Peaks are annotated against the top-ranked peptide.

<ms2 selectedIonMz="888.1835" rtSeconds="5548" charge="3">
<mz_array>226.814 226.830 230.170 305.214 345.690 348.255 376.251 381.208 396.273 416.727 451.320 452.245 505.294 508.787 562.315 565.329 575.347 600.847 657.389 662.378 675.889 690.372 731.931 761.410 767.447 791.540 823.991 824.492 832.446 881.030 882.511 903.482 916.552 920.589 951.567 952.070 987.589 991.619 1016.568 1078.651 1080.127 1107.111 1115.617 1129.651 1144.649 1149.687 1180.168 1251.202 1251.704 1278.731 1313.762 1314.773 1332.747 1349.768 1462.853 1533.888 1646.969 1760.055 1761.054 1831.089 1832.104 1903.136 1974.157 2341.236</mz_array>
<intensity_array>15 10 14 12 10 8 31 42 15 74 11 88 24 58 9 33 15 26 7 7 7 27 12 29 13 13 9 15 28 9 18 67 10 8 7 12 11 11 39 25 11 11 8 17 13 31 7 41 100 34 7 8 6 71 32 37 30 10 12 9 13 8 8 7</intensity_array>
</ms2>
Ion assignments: y1 (451.32); y4 (791.54); y4 2+ (396.27); y5 (920.59); y6 (991.62); y7 (1078.65); y8 (1149.69); y8 2+ (575.35); y9 (1278.73); y10 (1349.77); y11 (1462.85); y11 2+ (731.93); y12 (1533.89); y12 2+ (767.45); y13 (1646.97); y13 2+ (823.99); y14 (1760.06); y15 (1831.09); y16 2+ (951.57); b1 (376.25); b2 (505.29); b3 (562.32); b4 (690.37); b5 (761.41); b6 (832.45); b7 (903.48); b8 (1016.57); b9 (1129.65); b11 (1313.76); y10-NH3 (1332.75); a1 (348.26); a4 (662.38); p-NH3 3+ (882.51); cleaved tag (305.21); y13 2+ 13C (824.49); y16 2+ 13C (952.07); b11 13C (1314.77); y14 13C (1761.05); y15 13C (1832.10)
Match: [TMTpro]-AEGQAAAILAIAEASAEALRK[TMTpro], very high
PTMs: a TMTpro tag on the N-terminus and a TMTpro tag on K21
Elemental formula: C104[13C]14H202N28[15N]4O36
Monoisotopic mass: 2661.5311 Da
Explained intensity: 55%
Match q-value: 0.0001
Protein's organism: Bdellovibrio bacteriovorus
Precursor neutral mass: 2661.529 Da
Stretches of unproven order: A18-R20

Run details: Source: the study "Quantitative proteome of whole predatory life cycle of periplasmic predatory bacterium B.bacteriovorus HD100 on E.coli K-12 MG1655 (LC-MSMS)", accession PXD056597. The origin of the sample is Bdellovibrio bacteriovorus HD100. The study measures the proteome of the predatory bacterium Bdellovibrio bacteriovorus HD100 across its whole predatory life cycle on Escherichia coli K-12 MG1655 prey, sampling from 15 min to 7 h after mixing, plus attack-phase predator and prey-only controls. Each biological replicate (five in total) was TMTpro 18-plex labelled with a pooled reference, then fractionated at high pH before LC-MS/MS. The enzyme used for digestion was trypsin. Instrument | Orbitrap Fusion Lumos.